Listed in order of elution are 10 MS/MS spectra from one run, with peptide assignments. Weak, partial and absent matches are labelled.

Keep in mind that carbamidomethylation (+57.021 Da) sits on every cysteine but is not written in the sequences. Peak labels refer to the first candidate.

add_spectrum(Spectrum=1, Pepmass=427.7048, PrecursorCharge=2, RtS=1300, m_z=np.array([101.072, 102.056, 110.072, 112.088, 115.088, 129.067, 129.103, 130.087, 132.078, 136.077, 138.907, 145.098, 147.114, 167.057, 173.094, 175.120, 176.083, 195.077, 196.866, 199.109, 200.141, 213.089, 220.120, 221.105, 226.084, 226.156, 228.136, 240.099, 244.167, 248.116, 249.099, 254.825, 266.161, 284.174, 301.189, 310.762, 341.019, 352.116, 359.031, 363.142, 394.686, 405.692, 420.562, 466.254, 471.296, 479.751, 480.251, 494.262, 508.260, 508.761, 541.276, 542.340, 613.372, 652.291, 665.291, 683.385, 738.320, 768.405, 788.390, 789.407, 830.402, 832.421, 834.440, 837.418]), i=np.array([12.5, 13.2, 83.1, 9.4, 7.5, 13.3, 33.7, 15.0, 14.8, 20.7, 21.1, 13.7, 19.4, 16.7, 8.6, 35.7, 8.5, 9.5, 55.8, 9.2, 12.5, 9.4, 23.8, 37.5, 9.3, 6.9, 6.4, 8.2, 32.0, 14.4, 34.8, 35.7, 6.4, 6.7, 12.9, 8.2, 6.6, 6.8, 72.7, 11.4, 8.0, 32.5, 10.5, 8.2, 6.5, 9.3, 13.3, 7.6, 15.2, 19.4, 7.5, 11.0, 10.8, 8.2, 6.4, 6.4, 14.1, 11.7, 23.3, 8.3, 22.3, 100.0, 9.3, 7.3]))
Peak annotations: -
Peptide matches: unidentified

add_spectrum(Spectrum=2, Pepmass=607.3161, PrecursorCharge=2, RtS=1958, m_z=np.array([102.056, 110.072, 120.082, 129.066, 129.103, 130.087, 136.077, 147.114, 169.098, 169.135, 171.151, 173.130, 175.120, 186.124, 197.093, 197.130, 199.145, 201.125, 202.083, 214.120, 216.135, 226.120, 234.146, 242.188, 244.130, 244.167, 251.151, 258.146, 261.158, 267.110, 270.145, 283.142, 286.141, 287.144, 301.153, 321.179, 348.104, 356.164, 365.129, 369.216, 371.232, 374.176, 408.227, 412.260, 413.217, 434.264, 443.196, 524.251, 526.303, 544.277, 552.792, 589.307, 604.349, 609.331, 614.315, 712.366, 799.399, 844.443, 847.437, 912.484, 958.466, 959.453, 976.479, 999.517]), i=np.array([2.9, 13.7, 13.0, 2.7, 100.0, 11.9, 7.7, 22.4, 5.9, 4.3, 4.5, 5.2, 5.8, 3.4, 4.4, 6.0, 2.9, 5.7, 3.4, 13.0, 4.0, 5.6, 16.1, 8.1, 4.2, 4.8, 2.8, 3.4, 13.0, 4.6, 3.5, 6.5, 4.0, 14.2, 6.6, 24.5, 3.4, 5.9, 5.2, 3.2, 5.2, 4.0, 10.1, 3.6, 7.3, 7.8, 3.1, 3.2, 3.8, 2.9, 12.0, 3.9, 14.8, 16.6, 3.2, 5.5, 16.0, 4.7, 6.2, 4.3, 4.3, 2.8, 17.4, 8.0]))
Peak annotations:
y1-H2O	129.103
y1	147.114
y7	799.399
imm H	110.072
b2	214.120
y1-NH3	130.087
y9	999.517
y3	413.217
b3	301.153
b3-H2O	283.142
y6	712.366
b2-NH3	197.093
y8	912.484
y4	526.303
a2	186.124
y2-H2O	258.146
imm E	102.056
Peptide matches:
1. VNSLSGELHEK as its M+1 isotope | confident
Monoisotopic mass: 1211.6146 Da; Protein: Cta3p (CTA3, A0A1D8PF53); Order taken from the database: V1-N2, G6-E7, H9-E10

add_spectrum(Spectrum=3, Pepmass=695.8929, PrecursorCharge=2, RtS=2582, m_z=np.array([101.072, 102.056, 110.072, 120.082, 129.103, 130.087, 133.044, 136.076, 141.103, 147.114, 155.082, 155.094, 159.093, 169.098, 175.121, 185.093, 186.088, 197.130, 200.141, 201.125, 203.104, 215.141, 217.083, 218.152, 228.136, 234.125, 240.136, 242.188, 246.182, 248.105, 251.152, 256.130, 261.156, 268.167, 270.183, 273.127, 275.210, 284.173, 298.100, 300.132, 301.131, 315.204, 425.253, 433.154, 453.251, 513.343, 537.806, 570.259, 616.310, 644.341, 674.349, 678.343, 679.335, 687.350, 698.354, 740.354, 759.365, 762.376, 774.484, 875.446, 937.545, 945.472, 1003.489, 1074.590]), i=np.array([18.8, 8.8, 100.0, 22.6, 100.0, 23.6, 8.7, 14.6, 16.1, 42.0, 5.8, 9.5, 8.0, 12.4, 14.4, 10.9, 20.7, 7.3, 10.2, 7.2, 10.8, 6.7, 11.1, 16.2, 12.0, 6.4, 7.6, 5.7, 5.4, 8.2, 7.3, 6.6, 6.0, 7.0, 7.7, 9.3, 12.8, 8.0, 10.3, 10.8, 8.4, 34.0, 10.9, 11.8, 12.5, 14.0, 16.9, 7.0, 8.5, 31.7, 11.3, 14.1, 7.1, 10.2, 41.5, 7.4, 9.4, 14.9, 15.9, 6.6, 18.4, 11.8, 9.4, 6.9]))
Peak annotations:
y1-H2O	129.103
imm H	110.072
y1	147.114
y1-NH3	130.087
y8	937.545
y9^2+	537.806
y7	774.484
imm Y	136.076
y2	275.210
b4	453.251
b2-H2O	185.093
a4	425.253
b2	203.104
b6	687.350
imm E	102.056
b5	616.310
y9	1074.590
Peptide matches:
1. TTLHYAVSELKK as its M+1 isotope | confident
Monoisotopic mass: 1388.7664 Da; Protein: Hypoxanthine phosphoribosyltransferase (HPT1, A0A1D8PGN7); Order taken from the database: V7-L10

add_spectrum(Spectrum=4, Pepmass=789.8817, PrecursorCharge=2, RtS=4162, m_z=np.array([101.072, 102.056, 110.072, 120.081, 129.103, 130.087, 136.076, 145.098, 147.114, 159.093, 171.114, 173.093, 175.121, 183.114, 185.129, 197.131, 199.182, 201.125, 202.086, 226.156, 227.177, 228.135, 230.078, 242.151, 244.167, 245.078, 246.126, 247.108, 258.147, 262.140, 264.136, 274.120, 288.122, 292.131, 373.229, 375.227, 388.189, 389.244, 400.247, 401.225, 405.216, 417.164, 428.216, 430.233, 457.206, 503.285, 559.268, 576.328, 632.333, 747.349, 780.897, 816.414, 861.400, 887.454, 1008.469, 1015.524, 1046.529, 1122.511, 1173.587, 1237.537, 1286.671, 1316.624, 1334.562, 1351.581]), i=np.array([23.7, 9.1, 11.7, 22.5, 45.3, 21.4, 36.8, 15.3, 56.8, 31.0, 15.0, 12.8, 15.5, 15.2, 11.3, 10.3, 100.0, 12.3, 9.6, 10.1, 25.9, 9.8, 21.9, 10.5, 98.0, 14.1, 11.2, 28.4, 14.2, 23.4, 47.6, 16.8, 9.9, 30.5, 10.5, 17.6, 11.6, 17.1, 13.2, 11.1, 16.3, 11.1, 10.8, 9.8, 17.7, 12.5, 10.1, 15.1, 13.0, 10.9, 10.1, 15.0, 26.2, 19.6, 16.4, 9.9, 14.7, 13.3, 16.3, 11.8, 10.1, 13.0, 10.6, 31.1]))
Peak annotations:
a2	199.182
y1	147.114
y1-H2O	129.103
y11	1351.581
y7	861.400
b2	227.177
imm Q	101.072
y2	262.140
imm F	120.081
y1-NH3	130.087
internal INDN	457.206
y3	375.227
y8	1008.469
y9	1122.511
y5	632.333
b11	1316.624
y4	503.285
y10	1237.537
y6	747.349
y11-NH3	1334.562
imm E	102.056
Peptide matches:
1. LINDNFNDEQLDK as its M+1 isotope | confident
Monoisotopic mass: 1576.7369 Da; Protein: Exomer complex subunit (BUD7, Q59N76); Order taken from the database: none

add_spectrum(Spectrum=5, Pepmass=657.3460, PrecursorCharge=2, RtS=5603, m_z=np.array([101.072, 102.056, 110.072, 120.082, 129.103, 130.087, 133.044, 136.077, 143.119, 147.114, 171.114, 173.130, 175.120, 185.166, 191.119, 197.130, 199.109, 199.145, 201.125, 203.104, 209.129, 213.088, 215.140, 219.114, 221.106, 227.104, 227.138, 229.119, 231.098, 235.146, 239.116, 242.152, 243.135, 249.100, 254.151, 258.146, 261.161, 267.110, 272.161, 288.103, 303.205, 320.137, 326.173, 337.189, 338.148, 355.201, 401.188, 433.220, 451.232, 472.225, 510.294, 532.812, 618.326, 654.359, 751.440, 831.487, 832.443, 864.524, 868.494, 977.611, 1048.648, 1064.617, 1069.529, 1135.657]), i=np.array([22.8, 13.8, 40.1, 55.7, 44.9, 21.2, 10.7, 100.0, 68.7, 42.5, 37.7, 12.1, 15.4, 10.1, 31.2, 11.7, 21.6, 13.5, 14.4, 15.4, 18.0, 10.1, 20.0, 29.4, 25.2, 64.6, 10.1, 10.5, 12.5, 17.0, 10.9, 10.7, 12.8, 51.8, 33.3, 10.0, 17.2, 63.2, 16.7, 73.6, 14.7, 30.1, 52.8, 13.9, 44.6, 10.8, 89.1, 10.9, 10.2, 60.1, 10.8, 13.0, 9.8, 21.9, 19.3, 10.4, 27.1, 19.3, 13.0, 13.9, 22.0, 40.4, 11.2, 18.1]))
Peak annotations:
imm Y	136.077
imm F	120.082
y1-H2O	129.103
y1	147.114
a2	191.119
b2	219.114
y8	832.443
y1-NH3	130.087
Peptide matches:
1. AFYVGNGLNVMK as its M+1 isotope | possible

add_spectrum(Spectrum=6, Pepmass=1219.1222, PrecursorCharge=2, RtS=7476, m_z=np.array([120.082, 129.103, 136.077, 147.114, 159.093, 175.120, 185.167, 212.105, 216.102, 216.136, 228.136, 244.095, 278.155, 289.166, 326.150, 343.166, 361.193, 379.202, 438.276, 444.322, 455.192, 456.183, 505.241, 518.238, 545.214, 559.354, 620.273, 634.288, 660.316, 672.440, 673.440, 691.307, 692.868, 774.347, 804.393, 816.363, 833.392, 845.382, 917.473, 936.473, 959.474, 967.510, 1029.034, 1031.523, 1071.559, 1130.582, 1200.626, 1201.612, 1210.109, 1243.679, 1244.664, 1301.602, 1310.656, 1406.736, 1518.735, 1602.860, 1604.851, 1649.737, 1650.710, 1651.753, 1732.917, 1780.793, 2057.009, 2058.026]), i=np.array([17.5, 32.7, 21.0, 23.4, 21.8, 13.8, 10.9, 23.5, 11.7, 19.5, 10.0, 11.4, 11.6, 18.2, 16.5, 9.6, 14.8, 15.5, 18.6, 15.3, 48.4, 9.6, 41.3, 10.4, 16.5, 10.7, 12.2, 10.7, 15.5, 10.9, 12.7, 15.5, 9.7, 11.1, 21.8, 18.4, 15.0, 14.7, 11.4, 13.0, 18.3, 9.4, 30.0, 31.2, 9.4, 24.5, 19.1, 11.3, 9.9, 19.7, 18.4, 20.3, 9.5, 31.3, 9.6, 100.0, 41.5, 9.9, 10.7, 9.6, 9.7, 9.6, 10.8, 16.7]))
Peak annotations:
y15	1602.860
internal PNNE	455.192
y5	505.241
y13	1406.736
y10	1031.523
y19^2+	1029.034
y11	1130.582
internal PN	212.105
y8	804.393
imm Y	136.077
y12	1243.679
b2	216.136
b7-NH3	816.363
y3	289.166
internal PNN	326.150
b3	379.202
y7	691.307
b7	833.392
b3-H2O	361.193
y1	175.120
y6	620.273
internal NE-CO	216.102
internal NE	244.095
y9	917.473
internal NI	228.136
Peptide matches:
1. SKYPNNEPVYLVNILADSEGGR as its M+2 isotope | confident
Monoisotopic mass: 2434.2129 Da; Protein: Thioredoxin domain-containing protein (CAALFM_CR03000CA, A0A1D8PSD5); Order taken from the database: S1-K2, P4-E7, P8-V9, S18-E19

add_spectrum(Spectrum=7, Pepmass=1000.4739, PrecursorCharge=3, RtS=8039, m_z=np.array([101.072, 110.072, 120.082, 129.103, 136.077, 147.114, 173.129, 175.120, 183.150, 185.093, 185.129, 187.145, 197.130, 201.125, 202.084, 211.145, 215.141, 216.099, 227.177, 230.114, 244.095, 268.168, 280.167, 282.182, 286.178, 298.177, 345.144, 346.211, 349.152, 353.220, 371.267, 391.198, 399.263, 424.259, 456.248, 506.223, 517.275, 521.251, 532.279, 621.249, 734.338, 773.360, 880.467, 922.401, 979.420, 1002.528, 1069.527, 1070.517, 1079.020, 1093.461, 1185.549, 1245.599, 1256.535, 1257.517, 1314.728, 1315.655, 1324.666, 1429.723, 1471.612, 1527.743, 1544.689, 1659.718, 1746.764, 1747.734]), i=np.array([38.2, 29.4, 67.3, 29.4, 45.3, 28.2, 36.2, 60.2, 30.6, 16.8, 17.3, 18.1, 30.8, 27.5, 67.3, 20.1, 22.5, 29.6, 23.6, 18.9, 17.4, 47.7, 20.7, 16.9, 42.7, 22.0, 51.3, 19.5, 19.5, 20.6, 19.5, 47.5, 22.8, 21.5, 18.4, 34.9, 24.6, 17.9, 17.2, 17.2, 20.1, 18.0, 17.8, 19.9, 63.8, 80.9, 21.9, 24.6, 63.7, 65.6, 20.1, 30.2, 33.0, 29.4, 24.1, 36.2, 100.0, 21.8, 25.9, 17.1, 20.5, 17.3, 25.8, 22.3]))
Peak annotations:
imm F	120.082
b2	202.084
y10	1093.461
y9	979.420
y1	175.120
y3	391.198
imm Y	136.077
y4	506.223
y11	1256.535
b11	1245.599
imm H	110.072
y13	1471.612
internal SPL	298.177
b13	1429.723
internal SPL-H2O	280.167
y6	734.338
y8	922.401
b3	349.152
y5	621.249
Peptide matches:
1. SNFSSPLFHN(+0.98)LAIVNTYNGGMIDDSER | likely
2. SNFSSPLFHNLAIVNTYNGGMIDDSER as its M+1 isotope | unlikely
Deamidation and a 13C precursor both add about 1 Da.
Protein: Mitochondrial 37S ribosomal protein MRP1 (CAALFM_C301850WA, A0A1D8PJB1)

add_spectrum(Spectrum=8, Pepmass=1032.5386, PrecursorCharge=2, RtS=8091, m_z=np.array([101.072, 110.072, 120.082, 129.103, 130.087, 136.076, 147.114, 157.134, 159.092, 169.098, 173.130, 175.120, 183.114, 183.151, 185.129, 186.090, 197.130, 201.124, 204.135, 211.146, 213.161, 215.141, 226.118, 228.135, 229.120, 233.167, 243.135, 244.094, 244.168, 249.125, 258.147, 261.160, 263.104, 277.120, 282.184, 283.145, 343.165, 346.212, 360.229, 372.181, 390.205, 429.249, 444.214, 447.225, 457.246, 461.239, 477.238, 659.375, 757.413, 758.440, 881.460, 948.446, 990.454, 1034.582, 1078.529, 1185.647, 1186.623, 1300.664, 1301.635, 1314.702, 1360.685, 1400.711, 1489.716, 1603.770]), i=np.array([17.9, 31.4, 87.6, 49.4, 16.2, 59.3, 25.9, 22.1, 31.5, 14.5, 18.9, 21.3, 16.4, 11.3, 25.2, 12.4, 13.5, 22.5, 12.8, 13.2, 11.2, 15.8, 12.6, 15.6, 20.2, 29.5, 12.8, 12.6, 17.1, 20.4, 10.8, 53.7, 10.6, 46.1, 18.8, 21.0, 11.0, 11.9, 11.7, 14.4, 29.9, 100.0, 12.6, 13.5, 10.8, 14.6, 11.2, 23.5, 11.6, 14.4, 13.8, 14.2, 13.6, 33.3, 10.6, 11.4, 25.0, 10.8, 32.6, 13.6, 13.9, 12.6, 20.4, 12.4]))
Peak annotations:
imm F	120.082
y1-H2O	129.103
b2	277.120
b3	390.205
y1	147.114
y6	659.375
y2-NH3	201.124
y13	1489.716
a2	249.125
imm Q	101.072
y1-NH3	130.087
b4	461.239
y7	758.440
y12	1360.685
y3	346.212
y4-H2O	457.246
Peptide matches:
1. FELALECSNLQVALEQAK as its M+1 isotope | confident
Monoisotopic mass: 2062.0405 Da; Protein: Coatomer subunit alpha (CAALFM_C301720CA, A0A1D8PJB0); Order taken from the database: F1-E2, C7-Q11, A13-E15, Q16-A17

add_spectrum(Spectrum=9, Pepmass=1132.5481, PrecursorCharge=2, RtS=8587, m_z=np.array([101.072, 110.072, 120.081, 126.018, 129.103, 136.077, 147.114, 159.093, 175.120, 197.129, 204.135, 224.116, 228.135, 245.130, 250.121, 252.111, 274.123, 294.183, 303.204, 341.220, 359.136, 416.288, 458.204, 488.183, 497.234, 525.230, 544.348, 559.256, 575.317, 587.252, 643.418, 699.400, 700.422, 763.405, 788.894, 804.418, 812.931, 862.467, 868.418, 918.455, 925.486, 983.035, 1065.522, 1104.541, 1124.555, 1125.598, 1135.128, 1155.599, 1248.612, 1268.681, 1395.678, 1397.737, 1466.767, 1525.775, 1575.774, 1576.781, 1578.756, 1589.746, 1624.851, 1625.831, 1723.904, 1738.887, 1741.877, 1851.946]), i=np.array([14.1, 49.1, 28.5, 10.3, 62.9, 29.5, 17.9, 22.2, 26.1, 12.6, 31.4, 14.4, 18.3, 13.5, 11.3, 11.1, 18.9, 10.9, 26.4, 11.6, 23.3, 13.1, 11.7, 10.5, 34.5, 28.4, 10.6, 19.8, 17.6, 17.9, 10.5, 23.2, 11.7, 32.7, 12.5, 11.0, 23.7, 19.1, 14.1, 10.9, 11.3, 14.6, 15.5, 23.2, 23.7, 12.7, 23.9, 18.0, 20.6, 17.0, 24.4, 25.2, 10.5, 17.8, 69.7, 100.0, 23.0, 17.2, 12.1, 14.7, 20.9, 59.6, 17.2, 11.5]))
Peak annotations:
y15	1738.887
imm H	110.072
a4	497.234
imm F	120.081
b4	525.230
y1	175.120
y12	1395.678
y11	1248.612
b2	274.123
b7	868.418
Peptide matches:
1. ICNHPFVFEEVESVLNSSR as its M+1 isotope | likely

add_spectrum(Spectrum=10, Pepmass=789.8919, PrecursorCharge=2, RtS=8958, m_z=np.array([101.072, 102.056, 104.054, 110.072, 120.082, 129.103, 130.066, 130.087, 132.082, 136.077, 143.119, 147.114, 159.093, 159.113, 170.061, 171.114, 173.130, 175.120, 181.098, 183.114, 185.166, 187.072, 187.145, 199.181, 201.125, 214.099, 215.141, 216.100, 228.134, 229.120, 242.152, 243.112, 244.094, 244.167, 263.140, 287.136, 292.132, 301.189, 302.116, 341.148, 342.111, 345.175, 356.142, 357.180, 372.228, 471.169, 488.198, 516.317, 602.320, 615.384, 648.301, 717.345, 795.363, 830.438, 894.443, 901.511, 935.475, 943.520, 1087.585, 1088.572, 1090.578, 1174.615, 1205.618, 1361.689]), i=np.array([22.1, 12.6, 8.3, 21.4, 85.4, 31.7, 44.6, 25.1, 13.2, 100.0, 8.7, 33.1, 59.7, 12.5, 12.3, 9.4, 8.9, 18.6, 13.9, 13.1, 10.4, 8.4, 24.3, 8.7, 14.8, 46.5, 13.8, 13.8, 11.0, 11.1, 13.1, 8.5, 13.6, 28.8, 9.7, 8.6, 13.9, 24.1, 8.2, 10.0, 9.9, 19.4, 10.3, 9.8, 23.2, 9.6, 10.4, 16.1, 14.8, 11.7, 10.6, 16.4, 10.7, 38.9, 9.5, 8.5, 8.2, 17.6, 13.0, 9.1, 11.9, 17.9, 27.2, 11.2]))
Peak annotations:
imm F	120.082
imm W	159.093
y8	830.438
y1	147.114
y1-H2O	129.103
y2	244.167
y11	1205.618
y1-NH3	130.087
y3	301.189
y4	372.228
a2	345.175
y9	943.520
y7	717.345
y6	602.320
imm E	102.056
y10	1090.578
b3	488.198
Peptide matches:
1. WWDFILDTEAGPK as its M+1 isotope | confident
Monoisotopic mass: 1576.7562 Da; Protein: C-4 methylsterol oxidase (ERG25, O59933); Order taken from the database: T8-E9

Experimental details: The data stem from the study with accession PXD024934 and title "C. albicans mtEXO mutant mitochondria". Taxon: Candida albicans. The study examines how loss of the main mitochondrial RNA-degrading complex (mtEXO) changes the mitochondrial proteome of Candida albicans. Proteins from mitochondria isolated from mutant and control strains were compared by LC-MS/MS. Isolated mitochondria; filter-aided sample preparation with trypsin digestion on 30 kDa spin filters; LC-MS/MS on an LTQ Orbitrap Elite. Recorded for this sample: material: isolated mitochondria; extract: FASP trypsin digest. The proteins had been digested by trypsin. Mass spectrometer LTQ Orbitrap Elite, fragmentation HCD.